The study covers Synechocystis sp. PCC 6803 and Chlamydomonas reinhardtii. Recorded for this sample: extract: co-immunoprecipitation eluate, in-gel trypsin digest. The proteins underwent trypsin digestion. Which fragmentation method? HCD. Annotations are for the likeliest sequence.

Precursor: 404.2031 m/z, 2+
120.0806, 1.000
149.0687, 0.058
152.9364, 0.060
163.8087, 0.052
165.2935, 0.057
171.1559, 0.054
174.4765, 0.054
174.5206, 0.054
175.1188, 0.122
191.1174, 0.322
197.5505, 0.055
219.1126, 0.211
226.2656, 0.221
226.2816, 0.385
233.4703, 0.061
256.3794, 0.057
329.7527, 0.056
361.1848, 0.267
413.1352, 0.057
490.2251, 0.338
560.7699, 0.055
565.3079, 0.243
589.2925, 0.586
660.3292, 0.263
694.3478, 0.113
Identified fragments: 120.0806 is immonium F, 175.1188 is y1, 191.1174 is a2, 219.1126 is b2, 361.1848 is y3, 490.2251 is y4, 589.2925 is y5, 660.3292 is y6
Possible identities:
* FAVEGER (secure)
Modifications: none | Error: -0.8 ppm | Bonds covered: 5 of 6 | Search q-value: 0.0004 | Taxon: Chlamydomonas reinhardtii | Measured neutral mass: 806.392 Da